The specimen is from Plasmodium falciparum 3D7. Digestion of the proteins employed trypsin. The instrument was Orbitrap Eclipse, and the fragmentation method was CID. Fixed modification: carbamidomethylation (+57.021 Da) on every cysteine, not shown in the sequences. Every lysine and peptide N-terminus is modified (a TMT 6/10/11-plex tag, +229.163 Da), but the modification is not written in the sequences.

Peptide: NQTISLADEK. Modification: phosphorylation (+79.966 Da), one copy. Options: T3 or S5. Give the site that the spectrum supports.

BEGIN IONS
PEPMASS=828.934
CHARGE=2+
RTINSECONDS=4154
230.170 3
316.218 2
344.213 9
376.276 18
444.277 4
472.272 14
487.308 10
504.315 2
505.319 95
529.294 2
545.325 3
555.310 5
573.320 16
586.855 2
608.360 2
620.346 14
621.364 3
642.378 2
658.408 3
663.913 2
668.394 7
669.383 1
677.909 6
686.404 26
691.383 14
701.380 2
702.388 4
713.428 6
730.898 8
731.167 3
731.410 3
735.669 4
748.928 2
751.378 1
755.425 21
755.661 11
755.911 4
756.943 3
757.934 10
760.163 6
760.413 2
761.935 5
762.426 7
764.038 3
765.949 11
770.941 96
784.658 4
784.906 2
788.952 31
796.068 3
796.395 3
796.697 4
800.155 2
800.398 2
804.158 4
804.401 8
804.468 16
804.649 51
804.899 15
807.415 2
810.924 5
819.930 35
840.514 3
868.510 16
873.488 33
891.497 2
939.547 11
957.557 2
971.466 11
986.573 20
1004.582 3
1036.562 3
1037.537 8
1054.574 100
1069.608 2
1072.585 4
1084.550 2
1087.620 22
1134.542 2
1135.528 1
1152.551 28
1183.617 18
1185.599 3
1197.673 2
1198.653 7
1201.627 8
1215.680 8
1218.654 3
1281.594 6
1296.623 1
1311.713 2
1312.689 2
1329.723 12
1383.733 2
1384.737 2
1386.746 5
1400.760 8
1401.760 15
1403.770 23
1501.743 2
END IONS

S5 fits b3 at 573.320, b4 at 686.404 and y6 at 971.466; the alternative, T3, fails to. NQTIS(+79.97)LADEK, with S5 as the site.

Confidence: 0.99
Ion assignments: 376.276 is y1 +K, 505.319 is y2 +E, 620.346 is y3 +D, 691.383 is y4 +A, 804.468 is y5 +L, 971.466 is y6 +S(+79.97), 1084.550 is y7 +I, 1185.599 is y8 +T, 344.213 is b1 +N, 472.272 is b2 +Q, 573.320 is b3 +T, 686.404 is b4 +I, 1152.551 is b8, 1281.594 is b9 +E, 487.308 is y2-H2O, 873.488 is y6-H3PO4, 986.573 is y7-H3PO4, 1087.620 is y8-H3PO4, 1215.680 is y9-H3PO4, 1296.623 is y9-NH3, 555.310 is b3-H2O, 668.394 is b4-H2O, 669.383 is b4-NH3, 755.425 is b5-H3PO4, 868.510 is b6-H3PO4, 939.547 is b7-H3PO4, 1054.574 is b8-H3PO4, 1134.542 is b8-H2O, 1135.528 is b8-NH3, 1183.617 is b9-H3PO4, 316.218 is a1, 444.277 is a2, 545.325 is a3, 658.408 is a4, 819.930 is prec-H2O²⁺, 230.170 is intact tag